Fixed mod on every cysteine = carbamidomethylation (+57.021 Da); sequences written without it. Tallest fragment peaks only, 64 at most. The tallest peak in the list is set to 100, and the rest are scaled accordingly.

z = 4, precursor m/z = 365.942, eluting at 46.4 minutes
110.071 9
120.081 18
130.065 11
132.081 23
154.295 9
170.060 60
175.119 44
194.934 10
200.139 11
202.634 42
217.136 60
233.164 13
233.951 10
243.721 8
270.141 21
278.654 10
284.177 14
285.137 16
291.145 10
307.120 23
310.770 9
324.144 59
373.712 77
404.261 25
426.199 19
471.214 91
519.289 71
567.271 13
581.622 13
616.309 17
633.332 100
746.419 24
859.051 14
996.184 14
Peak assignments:
| m/z | ion |
|---|---|
| 175.119 | y1 |
| 404.261 | y3 |
| 202.634 | y3^2 |
| 519.289 | y4 |
| 633.332 | y5 |
| 746.419 | y6 |
| 373.712 | y6^2 |
| 324.144 | b2 |
| 471.214 | b3 |
| 616.309 | y5-NH3 |
| 285.137 | int HF |
| 110.071 | immonium H |
| 120.081 | immonium F |
Leading candidate: WHFIMLNDTKR
Assignment confidence: 99%
PTMs: none | Formula: C67H101N19O16S | Monoisotopic mass: 1459.7394 Da | Cleavages seen: 7 of 10 | Order not shown by the fragments: W1-H2, I4-M5, T9-K10

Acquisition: Origin (species): Homo sapiens. For digestion, trypsin was used. Fragmentation used: HCD.